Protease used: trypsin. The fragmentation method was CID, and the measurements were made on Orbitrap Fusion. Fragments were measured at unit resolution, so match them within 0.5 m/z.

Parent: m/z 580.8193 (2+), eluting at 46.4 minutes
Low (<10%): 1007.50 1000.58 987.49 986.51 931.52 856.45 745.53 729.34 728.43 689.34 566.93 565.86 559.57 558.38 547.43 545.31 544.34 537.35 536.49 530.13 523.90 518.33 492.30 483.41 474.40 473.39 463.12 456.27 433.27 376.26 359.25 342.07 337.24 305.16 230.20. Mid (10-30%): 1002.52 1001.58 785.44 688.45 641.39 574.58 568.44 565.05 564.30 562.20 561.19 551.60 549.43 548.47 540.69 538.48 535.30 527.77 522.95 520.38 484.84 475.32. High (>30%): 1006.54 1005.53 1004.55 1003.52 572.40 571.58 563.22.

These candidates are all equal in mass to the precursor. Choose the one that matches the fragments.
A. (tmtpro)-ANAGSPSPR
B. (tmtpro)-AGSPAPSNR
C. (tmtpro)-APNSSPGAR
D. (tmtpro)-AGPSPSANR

The answer is (tmtpro)-AGSPAPSNR, option B.

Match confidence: 99%
Interpreted peaks:
359.25 y_3-NH3
376.26 y_3 or b_1
433.27 b_2
456.27 y_4-NH3
473.39 y_4
492.30 a_3
520.38 b_3
544.34 y_5
571.58 precursor-H2O^2
641.39 y_6
688.45 b_5
689.34 b_5 M+1
728.43 y_7
785.44 y_8 or b_6
986.51 b_8